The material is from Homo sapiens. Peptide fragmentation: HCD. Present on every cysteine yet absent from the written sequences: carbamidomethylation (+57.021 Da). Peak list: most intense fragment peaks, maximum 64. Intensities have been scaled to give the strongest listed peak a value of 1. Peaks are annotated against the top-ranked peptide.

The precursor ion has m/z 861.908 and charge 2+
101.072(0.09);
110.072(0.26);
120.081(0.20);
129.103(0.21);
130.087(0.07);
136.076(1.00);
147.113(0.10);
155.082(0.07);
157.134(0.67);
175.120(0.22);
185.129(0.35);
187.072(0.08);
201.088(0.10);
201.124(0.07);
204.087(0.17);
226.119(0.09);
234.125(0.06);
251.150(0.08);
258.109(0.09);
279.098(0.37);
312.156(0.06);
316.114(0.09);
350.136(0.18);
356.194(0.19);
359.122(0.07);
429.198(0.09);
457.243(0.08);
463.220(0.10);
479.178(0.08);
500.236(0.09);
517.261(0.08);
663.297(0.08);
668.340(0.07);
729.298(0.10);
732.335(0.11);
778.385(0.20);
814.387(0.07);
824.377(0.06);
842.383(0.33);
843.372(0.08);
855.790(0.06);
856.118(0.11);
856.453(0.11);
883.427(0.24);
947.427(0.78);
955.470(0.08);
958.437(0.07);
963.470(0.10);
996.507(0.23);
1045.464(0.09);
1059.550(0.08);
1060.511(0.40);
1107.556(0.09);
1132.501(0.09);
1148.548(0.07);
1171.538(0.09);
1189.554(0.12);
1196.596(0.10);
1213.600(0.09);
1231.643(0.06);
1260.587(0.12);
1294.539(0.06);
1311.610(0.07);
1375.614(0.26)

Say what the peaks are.
immonium Q	101.07
immonium H	110.07
immonium Y	136.08
a2	157.13
b2	185.13
internal DA	187.07
internal AE	201.09
y2-H2O	201.12
internal HI	251.15
internal YD	279.10
internal DAE	316.11
internal YDA	350.14
y3	356.19
internal DAEL	429.20
y4	457.24
b4	463.22
internal YDAE	479.18
b6	663.30
y6-CH4SO	668.34
y6	732.34
y7-H2O	842.38
y7-NH3	843.37
y8-CH4SO	883.43
y8	947.43
y9-CH4SO	996.51
y9	1060.51
y10-H2O	1171.54
y10	1189.55
y11-CH4SO	1196.60
y11	1260.59
y12	1375.61

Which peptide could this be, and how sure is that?
ALYDAELSQM(ox)QTHIS, 99%

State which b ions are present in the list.
b2, b4 and b6.